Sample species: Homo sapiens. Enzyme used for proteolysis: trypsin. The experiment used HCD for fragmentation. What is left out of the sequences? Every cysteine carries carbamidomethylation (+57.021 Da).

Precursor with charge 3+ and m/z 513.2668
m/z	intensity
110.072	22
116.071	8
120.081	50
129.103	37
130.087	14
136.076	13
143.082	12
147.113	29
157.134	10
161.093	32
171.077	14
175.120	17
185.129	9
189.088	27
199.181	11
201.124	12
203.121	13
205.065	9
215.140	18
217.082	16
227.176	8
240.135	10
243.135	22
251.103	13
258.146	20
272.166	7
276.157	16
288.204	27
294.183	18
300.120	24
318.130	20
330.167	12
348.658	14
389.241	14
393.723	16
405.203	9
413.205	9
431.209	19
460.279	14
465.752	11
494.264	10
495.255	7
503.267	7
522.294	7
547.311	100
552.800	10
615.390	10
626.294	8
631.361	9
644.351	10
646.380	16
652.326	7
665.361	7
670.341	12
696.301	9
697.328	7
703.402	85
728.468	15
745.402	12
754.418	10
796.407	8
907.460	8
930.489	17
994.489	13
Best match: TSELLSGM(ox)GVSALEK, firm, 99%
Modified residues: oxidation on M8; Molecular formula: C64H112N16O25S; Matched intensity: 60%; Bonds covered: 11 of 14; From protein: S-phase kinase-associated protein 2 (SKP2, Q13309); Position in protein: 29-43; Taxon: Homo sapiens; Neutral mass: 1536.779 Da; Order not fixed by the main ion series: T1-S2, G7-M8
Annotated peaks: y1-H2O (129.103), y1-NH3 (130.087), y1 (147.113), AL-CO internal (157.134), a2 (161.093), b2-H2O (171.077), AL internal (185.129), b2 (189.088), LL-CO internal (199.181), LS internal (201.124), GM(ox) internal (205.065), EL-CO internal (215.140), SE internal (217.082), LL internal (227.176), EL internal (243.135), y2-H2O (258.146), y2 (276.157), b3-H2O (300.120), b3 (318.130), SEL internal (330.167), y3 (389.241), b4-H2O (413.205), y4 (460.279), y5 (547.311), y6 (646.380), b7-H2O (670.341), y7 (703.402), y9 (907.460), y10-CH4SO (930.489), y10 (994.489)